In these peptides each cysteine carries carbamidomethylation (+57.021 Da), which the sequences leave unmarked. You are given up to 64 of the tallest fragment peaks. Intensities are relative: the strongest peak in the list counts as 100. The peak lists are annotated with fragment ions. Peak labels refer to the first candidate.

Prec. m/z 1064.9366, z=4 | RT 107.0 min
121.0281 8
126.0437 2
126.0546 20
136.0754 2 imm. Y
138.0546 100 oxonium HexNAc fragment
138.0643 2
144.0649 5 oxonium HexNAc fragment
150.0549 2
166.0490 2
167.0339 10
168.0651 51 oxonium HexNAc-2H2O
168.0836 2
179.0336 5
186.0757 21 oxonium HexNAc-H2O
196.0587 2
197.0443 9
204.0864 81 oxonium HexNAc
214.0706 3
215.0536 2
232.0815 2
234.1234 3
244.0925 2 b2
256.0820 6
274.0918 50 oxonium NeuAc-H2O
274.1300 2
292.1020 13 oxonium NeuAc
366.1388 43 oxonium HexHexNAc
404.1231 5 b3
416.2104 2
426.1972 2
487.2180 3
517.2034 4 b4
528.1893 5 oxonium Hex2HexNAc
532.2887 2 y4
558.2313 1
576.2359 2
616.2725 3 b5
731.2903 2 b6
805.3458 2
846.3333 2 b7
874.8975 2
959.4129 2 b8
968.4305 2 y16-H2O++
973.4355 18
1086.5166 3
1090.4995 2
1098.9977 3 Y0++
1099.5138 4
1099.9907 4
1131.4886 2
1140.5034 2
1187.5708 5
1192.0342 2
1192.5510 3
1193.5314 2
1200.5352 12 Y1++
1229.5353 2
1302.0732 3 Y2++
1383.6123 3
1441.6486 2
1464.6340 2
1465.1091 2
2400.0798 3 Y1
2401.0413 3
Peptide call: DQCIVDDITYNVNDTFHK, glycosylated (about 2060 Da of glycan, composition uncertain) - highly likely, 90%
Observed mass: 4255.717 Da

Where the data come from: Derived from Homo sapiens. Recorded for this sample: material: L-PRF conditioned medium; extract: conditioned medium, 3 kDa ultrafiltration. Peptides were generated by digestion with trypsin. The instrument was LTQ Orbitrap Elite, and the fragmentation method was HCD.